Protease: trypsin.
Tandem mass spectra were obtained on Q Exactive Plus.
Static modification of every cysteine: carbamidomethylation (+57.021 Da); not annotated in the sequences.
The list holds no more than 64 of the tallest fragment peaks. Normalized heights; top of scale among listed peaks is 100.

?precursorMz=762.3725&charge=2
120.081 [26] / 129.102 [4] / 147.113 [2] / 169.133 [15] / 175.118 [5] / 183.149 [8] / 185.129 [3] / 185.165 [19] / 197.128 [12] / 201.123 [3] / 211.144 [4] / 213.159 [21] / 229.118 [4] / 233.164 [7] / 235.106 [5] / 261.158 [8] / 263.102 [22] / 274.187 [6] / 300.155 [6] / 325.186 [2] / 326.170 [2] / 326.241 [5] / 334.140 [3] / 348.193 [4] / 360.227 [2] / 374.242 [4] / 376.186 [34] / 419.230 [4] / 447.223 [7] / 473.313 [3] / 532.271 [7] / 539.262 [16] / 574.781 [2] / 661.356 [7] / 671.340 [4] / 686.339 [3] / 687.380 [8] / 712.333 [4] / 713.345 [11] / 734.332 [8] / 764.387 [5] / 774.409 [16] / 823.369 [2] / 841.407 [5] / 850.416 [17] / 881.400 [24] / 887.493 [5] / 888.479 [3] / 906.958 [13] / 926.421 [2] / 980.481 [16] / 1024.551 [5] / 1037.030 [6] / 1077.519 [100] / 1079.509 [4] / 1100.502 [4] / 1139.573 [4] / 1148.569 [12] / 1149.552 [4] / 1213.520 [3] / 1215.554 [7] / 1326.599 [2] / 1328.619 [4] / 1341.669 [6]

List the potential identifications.
FDLAPVFSDEEVR
Confidence: 99%
Competing matches: n/a

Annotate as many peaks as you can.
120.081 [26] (imm F) / 129.102 [4] (?) / 147.113 [2] (?) / 169.133 [15] (int PV-CO) / 175.118 [5] (y_1) / 183.149 [8] (?) / 185.129 [3] (int LA) / 185.165 [19] (?) / 197.128 [12] (int PV) / 201.123 [3] (int DL-CO) / 211.144 [4] (?) / 213.159 [21] (?) / 229.118 [4] (int DL) / 233.164 [7] (?) / 235.106 [5] (a_2) / 261.158 [8] (?) / 263.102 [22] (b_2) / 274.187 [6] (y_2) / 300.155 [6] (int DLA) / 325.186 [2] (?) / 326.170 [2] (?) / 326.241 [5] (?) / 334.140 [3] (?) / 348.193 [4] (a_3) / 360.227 [2] (?) / 374.242 [4] (?) / 376.186 [34] (b_3) / 419.230 [4] (a_4) / 447.223 [7] (b_4) / 473.313 [3] (?) / 532.271 [7] (y_4) / 539.262 [16] (y_9^2+) / 574.781 [2] (y_10^2+) / 661.356 [7] (?) / 671.340 [4] (?) / 686.339 [3] (?) / 687.380 [8] (?) / 712.333 [4] (?) / 713.345 [11] (?) / 734.332 [8] (y_6) / 764.387 [5] (?) / 774.409 [16] (?) / 823.369 [2] (?) / 841.407 [5] (?) / 850.416 [17] (?) / 881.400 [24] (y_7) / 887.493 [5] (?) / 888.479 [3] (?) / 906.958 [13] (?) / 926.421 [2] (?) / 980.481 [16] (?) / 1024.551 [5] (?) / 1037.030 [6] (?) / 1077.519 [100] (y_9) / 1079.509 [4] (?) / 1100.502 [4] (?) / 1139.573 [4] (?) / 1148.569 [12] (?) / 1149.552 [4] (?) / 1213.520 [3] (?) / 1215.554 [7] (?) / 1326.599 [2] (?) / 1328.619 [4] (?) / 1341.669 [6] (?)
Probable co-eluting peptide: VLLFLGDSVTTDHISPAGSISR, 3+, precursor 762.41. Ions: 213.159 (b_2); 326.241 (b_3); 473.313 (b_4); 687.380 (y_7); 774.409 (y_8); 887.493 (y_9); 1024.551 (y_10); 1139.573 (y_11); 1341.669 (y_13)